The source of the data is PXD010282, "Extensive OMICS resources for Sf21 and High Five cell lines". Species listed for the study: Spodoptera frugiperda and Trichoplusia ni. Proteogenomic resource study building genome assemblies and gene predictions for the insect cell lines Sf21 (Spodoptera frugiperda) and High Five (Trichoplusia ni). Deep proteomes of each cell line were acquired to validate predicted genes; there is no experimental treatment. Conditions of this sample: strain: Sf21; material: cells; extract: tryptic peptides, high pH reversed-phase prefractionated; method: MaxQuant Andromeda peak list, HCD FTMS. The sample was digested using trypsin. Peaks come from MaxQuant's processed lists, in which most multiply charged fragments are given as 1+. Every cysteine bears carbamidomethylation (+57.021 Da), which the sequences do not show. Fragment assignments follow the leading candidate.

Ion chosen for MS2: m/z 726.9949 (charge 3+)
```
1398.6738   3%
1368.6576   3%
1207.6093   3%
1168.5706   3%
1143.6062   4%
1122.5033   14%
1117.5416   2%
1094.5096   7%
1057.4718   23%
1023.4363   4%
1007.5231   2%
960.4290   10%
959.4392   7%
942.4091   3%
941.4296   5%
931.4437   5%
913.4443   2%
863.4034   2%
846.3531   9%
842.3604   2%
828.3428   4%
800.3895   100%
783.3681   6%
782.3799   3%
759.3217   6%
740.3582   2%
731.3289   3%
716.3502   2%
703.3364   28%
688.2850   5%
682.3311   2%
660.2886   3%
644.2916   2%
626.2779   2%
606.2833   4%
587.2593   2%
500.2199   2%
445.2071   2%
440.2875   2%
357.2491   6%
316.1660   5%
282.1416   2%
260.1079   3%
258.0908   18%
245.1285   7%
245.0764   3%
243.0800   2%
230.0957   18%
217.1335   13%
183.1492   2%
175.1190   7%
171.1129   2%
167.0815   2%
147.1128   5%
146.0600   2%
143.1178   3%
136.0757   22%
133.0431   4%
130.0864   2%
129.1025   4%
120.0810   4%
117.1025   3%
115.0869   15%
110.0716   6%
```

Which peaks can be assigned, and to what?
175.1190 = y1 +R; 606.2833 = y5; 703.3364 = y6 +P; 800.3895 = y7 +P; 1057.4718 = y9 +PC; 260.1079 = b2 +VC; 688.2850 = b6; 759.3217 = b7 +A; 846.3531 = b8 +S; 959.4392 = b9 +L; 1122.5033 = b10 +Y; 782.3799 = y7-H2O; 783.3681 = y7-NH3; 942.4091 = y8-H2O; 828.3428 = b8-H2O; 941.4296 = b9-H2O; 660.2886 = a6; 731.3289 = a7; 931.4437 = a9; 1094.5096 = a10; 230.0957 = PC-CO internal; 258.0908 = PC internal; 626.2779 = PPSNTE internal; 110.0716 = immonium H; 120.0810 = immonium F; 133.0431 = immonium C(cam); 136.0757 = immonium Y

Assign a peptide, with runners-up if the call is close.
VCSGFHASLYPCPPSNTER
Probability: 99%